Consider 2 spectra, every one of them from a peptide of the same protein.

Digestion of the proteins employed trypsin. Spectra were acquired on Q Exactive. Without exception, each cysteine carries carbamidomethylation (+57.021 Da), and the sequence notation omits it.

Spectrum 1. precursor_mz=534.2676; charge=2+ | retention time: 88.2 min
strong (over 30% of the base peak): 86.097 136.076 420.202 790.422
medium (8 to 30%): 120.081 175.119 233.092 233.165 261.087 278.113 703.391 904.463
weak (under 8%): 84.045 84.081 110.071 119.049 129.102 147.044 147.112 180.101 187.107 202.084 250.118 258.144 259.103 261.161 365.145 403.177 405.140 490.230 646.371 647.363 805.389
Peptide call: YNSGLIGGMR
Match probability: 99%
Fragment matches: 86.10: immonium L/I, 136.08: immonium Y, 175.12: y1, 202.08: int(NS), 250.12: a2, 258.14: int(SGL), 259.10: int(NSG), 261.09: b2-NH3, 278.11: b2, 365.15: b3, 403.18: y4-NH3, 405.14: b4-NH3, 420.20: y4, 646.37: y6, 703.39: y7, 790.42: y8, 904.46: y9

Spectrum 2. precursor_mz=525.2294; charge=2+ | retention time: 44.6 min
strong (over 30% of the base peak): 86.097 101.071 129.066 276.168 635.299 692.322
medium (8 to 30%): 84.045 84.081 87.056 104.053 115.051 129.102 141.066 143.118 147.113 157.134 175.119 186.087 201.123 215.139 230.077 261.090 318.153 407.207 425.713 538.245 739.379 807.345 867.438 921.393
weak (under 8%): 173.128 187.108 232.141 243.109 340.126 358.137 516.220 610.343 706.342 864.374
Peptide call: GAGGDGPMMTR
Match probability: 99%
Fragment matches: 87.06: int(GG-CO), 101.07: a2, 104.05: immonium M, 115.05: int(GG), 129.07: b2, 175.12: y1, 186.09: b3, 230.08: int(GGD), 243.11: b4, 276.17: y2, 318.15: y5^2, 340.13: b5-H2O, 358.14: b5, 407.21: y3, 516.22: prec-H2O^2, 538.25: y4, 635.30: y5, 692.32: y6, 807.35: y7, 864.37: y8, 921.39: y9

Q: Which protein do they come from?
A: Phosphate transport protein (PTP1, B8BVT0, Thalassiosira pseudonana).

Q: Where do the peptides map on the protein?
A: YNSGLIGGMR (39-48), GAGGDGPMMTR (234-244).

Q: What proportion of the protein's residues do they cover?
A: Residues covered: 21; residues in the protein: 301; coverage: 7%.